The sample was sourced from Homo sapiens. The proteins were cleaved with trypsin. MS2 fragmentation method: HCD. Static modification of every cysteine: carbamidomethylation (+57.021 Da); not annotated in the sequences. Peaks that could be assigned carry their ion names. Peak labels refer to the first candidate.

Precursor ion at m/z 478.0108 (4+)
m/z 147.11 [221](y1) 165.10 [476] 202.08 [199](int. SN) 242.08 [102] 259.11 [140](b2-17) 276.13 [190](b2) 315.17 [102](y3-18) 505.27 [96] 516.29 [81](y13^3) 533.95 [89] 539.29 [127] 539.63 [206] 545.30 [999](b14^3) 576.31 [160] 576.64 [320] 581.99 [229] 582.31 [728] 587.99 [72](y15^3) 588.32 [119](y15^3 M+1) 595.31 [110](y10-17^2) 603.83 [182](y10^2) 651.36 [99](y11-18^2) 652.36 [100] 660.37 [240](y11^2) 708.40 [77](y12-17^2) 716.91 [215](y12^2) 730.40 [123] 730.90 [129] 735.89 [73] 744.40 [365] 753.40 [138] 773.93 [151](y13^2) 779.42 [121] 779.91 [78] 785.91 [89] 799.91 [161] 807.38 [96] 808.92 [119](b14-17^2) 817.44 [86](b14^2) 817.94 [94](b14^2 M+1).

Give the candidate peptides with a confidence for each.
FQSNLIVHRRSHTGEK
Match confidence: firm
Other candidates: none

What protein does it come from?
B-cell lymphoma/leukemia 11B (BCL11B, Q9C0K0), residues 438 to 453.

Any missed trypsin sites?
No cut occurred after R9 and R10, so the count is 2.